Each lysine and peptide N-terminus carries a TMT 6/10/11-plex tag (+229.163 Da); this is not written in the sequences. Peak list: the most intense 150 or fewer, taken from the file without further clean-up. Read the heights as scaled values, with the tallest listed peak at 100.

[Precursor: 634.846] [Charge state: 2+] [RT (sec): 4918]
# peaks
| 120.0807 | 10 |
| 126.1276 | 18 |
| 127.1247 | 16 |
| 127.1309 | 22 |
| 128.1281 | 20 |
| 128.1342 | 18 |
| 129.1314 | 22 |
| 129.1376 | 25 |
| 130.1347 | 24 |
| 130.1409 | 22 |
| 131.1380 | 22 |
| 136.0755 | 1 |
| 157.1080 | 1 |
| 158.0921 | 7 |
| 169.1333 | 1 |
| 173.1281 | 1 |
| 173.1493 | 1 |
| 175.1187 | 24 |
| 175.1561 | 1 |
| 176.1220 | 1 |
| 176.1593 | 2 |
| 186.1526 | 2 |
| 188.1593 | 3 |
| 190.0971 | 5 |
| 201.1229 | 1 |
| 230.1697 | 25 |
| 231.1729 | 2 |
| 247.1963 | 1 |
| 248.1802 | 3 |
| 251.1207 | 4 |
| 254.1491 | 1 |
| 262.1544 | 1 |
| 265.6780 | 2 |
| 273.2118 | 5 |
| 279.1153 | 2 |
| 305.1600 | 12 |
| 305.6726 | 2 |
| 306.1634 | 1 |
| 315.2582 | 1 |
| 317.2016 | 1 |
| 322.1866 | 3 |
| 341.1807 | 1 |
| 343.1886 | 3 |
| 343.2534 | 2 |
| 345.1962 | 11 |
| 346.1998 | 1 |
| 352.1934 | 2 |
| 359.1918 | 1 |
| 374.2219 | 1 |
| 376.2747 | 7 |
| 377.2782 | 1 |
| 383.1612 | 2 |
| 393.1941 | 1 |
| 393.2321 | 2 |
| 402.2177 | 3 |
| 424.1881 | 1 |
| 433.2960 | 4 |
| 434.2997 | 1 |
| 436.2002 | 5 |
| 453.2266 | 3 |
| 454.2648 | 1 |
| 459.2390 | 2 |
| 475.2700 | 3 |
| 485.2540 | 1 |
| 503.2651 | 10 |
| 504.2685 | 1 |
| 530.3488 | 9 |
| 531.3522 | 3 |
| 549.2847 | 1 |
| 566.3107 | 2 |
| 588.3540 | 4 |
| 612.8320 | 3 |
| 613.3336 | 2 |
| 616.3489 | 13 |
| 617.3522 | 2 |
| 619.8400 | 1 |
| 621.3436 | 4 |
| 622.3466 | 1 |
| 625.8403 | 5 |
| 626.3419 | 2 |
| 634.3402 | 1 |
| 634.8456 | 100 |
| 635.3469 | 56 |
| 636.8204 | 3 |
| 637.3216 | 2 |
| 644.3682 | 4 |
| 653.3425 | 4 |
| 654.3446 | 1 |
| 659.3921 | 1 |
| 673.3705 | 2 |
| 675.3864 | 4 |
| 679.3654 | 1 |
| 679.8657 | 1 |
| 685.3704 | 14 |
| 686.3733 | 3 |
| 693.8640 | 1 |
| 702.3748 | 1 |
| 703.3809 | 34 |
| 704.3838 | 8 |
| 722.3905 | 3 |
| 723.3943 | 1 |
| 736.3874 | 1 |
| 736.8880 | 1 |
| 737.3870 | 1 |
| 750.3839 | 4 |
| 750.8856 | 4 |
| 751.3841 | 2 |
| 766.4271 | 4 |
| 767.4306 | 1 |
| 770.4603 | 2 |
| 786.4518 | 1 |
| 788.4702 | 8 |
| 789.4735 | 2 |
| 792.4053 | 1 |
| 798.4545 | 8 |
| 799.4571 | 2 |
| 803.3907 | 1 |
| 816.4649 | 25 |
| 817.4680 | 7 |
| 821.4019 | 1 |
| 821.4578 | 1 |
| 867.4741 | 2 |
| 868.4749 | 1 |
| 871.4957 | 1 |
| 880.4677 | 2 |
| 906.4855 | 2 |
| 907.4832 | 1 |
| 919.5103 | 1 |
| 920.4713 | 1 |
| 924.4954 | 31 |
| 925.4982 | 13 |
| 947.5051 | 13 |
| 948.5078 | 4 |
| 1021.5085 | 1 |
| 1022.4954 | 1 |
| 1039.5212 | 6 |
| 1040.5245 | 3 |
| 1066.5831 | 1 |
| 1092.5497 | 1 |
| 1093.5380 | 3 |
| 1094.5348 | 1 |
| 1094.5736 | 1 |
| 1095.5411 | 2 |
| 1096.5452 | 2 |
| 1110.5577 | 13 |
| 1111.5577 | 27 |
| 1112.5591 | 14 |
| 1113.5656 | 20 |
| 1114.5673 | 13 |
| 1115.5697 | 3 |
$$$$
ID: DGTLSLMFR
Reliability: 99%
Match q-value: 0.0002
Precursor neutral mass: 1267.677 Da
Order not fixed by the main ion series: none
Fragment assignments: immonium F at 120.0807 | reporter at 126.1276 | reporter at 127.1247 | reporter at 127.1309 | reporter at 128.1281 | reporter at 128.1342 | reporter at 129.1314 | reporter at 129.1376 | reporter at 130.1347 | reporter at 130.1409 | reporter at 131.1380 | y1-H2O+ at 157.1080 | y1-NH3+ at 158.0921 | LS-CO internal at 173.1281 | y1+ at 175.1187 | y1+ isotope at 176.1220 | LS internal at 201.1229 | intact tag at 230.1697 | intact tag isotope at 231.1729 | MF-CO internal at 251.1207 | MF internal at 279.1153 | y2-NH3+ at 305.1600 | y2-NH3+ isotope at 306.1634 | a1+ at 317.2016 | y2+ at 322.1866 | b1+ at 345.1962 | b1+ isotope at 346.1998 | GTLS internal at 359.1918 | a2+ at 374.2219 | b2+ at 402.2177 | y3-NH3+ at 436.2002 | y3+ at 453.2266 | a3+ at 475.2700 | b3-H2O+ at 485.2540 | b3+ at 503.2651 | b3+ isotope at 504.2685 | y4-NH3+ at 549.2847 | y4+ at 566.3107 | a4+ at 588.3540 | b4+ at 616.3489 | b4+ isotope at 617.3522 | prec-H2O++ at 625.8403 | prec-H2O++ isotope at 626.3419 | prec++ at 634.8456 | prec++ isotope at 635.3469 | y5+ at 653.3425 | y5+ isotope at 654.3446 | a5+ at 675.3864 | b5-H2O+ at 685.3704 | b5-H2O+ isotope at 686.3733 | b5+ at 703.3809 | b5+ isotope at 704.3838 | y6+ at 766.4271 | y6+ isotope at 767.4306 | a6+ at 788.4702 | a6+ isotope at 789.4735 | b6-H2O+ at 798.4545 | b6-H2O+ isotope at 799.4571 | b6+ at 816.4649 | b6+ isotope at 817.4680 | y7+ at 867.4741 | y7+ isotope at 868.4749 | y8-H2O+ at 906.4855 | y8-H2O+ isotope at 907.4832 | a7+ at 919.5103 | y8+ at 924.4954 | y8+ isotope at 925.4982 | b7+ at 947.5051 | b7+ isotope at 948.5078 | a8+ at 1066.5831 | b8+ at 1094.5736

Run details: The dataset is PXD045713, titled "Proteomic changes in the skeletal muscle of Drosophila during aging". The sample was prepared from Drosophila melanogaster. Sample conditions: run type: fraction series; strain: w1118; material: thorax (skeletal muscle), male; mixed conditions: age 1 week and 8 weeks; fraction: 1. The proteins were cleaved with trypsin. The mass spectrometer used was Orbitrap Fusion, with HCD as the fragmentation method.